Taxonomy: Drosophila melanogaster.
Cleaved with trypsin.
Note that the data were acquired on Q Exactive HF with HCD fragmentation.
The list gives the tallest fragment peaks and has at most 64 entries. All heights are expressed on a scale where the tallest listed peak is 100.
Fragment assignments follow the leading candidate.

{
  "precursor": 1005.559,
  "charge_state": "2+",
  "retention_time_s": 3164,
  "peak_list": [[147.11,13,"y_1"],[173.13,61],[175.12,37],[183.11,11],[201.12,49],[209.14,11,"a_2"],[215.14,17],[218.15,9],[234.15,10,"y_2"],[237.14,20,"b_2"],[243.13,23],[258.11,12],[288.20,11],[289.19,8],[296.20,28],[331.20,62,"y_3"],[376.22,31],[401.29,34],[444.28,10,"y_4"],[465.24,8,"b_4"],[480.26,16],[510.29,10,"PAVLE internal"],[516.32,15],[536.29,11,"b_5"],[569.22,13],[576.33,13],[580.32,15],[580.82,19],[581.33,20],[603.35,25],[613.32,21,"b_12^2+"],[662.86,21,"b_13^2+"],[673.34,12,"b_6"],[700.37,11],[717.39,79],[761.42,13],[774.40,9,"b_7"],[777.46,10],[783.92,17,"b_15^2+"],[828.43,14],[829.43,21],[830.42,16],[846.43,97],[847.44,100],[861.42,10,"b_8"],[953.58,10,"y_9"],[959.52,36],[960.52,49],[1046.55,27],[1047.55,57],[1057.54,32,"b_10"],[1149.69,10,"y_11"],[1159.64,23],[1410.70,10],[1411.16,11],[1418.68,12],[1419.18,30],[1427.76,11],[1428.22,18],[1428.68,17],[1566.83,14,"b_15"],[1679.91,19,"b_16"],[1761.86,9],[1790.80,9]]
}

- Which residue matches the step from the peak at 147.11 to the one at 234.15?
  The step is 87.04; serine (S) has residue mass 87.03 and matches it.

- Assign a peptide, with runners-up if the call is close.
  HVIDAHTSPVPAVLEIPSK
Chance of being right: 0.99
Next best: none

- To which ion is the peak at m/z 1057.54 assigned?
  What appears at m/z 1057.54 is b_10, namely the first 10 residues (HVIDAHTSPV), charge 1+.

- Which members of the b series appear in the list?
  b2, b4, b5, b6, b7, b8, b10, b12, b13, b15 and b16.

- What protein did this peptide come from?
  V-type proton ATPase subunit F 1 (Vha14-1, Q24583), residues 80 to 98.

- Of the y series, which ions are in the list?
  y1, y2, y3, y4, y9 and y11.